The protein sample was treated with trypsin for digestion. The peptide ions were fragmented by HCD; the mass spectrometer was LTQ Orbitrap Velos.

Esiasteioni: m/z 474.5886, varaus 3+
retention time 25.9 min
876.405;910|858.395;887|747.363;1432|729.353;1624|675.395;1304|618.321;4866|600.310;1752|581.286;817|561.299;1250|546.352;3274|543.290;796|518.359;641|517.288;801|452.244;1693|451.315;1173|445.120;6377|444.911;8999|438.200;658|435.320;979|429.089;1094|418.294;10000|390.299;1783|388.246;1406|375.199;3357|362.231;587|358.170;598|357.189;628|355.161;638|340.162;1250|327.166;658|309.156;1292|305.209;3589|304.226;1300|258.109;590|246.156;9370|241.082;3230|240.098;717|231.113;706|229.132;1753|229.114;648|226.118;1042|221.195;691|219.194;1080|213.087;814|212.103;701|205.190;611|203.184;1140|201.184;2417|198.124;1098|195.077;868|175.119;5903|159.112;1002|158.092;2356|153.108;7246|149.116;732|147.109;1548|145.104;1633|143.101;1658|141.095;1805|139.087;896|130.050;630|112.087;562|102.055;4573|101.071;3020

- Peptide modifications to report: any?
  Yes. To report: an iTRAQ 8-plex tag on the N-terminus.

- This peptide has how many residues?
  Peptide length = 10 residues.

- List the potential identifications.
  (+304.21)-LQEEGSVEAR [firm]

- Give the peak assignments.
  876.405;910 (y8)|858.395;887 (y8-H2O)|747.363;1432 (y7)|729.353;1624 (y7-H2O)|675.395;1304 (b3)|618.321;4866 (y6)|600.310;1752 (y6-H2O)|581.286;817 (?)|561.299;1250 (y5)|546.352;3274 (b2)|543.290;796 (y5-H2O)|518.359;641 (a2)|517.288;801 (?)|452.244;1693 (?)|451.315;1173 (?)|445.120;6377 (?)|444.911;8999 (?)|438.200;658 (?)|435.320;979 (?)|429.089;1094 (?)|418.294;10000 (b1)|390.299;1783 (a1)|388.246;1406 (?)|375.199;3357 (y3)|362.231;587 (?)|358.170;598 (y3-NH3)|357.189;628 (y3-H2O)|355.161;638 (?)|340.162;1250 (?)|327.166;658 (?)|309.156;1292 (?)|305.209;3589 (whole tag)|304.226;1300 (?)|258.109;590 (int QE)|246.156;9370 (y2)|241.082;3230 (?)|240.098;717 (int QE-H2O)|231.113;706 (?)|229.132;1753 (y2-NH3)|229.114;648 (int VE)|226.118;1042 (?)|221.195;691 (?)|219.194;1080 (?)|213.087;814 (?)|212.103;701 (?)|205.190;611 (?)|203.184;1140 (?)|201.184;2417 (?)|198.124;1098 (?)|195.077;868 (?)|175.119;5903 (y1)|159.112;1002 (?)|158.092;2356 (y1-NH3)|153.108;7246 (?)|149.116;732 (?)|147.109;1548 (?)|145.104;1633 (?)|143.101;1658 (?)|141.095;1805 (?)|139.087;896 (?)|130.050;630 (?)|112.087;562 (imm R-NH3)|102.055;4573 (imm E)|101.071;3020 (imm Q)

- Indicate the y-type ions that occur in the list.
  y1, y2, y3, y5, y6, y7 and y8.

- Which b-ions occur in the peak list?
  b1, b2 and b3.